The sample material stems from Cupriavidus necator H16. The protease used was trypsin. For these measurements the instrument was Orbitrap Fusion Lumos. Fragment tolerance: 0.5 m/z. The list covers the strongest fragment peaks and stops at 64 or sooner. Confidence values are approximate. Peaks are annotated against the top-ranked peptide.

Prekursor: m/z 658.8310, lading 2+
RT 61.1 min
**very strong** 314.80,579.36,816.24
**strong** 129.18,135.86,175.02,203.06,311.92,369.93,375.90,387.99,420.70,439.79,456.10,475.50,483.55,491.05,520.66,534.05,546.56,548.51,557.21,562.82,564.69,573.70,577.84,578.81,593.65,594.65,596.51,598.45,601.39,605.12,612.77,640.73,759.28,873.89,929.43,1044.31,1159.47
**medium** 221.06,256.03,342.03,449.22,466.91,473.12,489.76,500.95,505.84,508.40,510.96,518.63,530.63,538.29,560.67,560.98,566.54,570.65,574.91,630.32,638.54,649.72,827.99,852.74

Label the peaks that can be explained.
175.02 = y1; 601.39 = y6; 759.28 = y8; 816.24 = y9; 929.43 = y10; 1044.31 = y11; 594.65 = y13++; 129.18 = b2; 387.99 = b5; 500.95 = b6; 369.93 = b5-H2O; 473.12 = a6; 649.72 = prec-H2O++

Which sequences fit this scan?
  AGSGDIGSAINGAAR: 99%